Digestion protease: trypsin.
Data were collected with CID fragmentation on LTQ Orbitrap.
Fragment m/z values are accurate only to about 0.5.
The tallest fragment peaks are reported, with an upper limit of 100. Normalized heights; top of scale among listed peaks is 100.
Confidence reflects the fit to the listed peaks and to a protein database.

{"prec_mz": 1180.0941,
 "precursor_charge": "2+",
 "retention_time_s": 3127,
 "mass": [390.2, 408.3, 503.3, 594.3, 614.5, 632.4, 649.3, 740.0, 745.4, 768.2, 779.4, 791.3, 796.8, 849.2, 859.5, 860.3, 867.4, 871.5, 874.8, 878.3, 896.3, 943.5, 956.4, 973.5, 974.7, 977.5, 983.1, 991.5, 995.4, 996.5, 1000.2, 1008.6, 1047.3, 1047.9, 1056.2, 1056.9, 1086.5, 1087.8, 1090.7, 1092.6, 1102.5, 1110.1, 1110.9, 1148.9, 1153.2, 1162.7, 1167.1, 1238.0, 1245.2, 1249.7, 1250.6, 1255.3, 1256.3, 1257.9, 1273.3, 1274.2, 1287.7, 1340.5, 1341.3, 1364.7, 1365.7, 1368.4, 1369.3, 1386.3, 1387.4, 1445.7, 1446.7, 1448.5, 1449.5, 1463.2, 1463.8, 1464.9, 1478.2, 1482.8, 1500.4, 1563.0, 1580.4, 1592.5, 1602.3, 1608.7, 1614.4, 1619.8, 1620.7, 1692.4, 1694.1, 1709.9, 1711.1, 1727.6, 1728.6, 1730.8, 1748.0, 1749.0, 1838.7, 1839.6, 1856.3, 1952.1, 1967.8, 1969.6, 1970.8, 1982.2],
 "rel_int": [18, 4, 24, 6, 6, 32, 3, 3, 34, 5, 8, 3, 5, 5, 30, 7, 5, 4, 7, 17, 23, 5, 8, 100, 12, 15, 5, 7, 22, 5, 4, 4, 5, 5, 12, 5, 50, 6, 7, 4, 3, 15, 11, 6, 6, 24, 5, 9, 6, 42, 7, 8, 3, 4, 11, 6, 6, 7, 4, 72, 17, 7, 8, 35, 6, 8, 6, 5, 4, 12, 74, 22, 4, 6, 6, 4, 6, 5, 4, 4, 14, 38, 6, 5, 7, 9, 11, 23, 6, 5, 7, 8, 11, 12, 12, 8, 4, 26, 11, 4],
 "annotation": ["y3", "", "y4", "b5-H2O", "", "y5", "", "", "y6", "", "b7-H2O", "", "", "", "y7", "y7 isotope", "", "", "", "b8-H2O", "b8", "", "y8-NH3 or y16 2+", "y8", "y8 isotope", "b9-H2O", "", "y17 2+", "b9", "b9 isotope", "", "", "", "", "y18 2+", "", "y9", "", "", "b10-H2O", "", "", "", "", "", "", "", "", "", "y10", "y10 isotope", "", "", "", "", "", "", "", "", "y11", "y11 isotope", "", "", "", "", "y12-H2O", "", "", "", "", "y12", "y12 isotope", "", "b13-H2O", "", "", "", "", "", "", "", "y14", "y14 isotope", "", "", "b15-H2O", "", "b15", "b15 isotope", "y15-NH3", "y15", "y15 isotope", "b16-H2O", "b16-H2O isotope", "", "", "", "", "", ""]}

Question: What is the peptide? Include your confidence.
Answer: TFEAYQGVVDYINNLELSQR, probable, 90%

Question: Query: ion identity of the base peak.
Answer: Assignment for m/z 973.5: y8, i.e. the last 8 residues (NNLELSQR), charge 1+.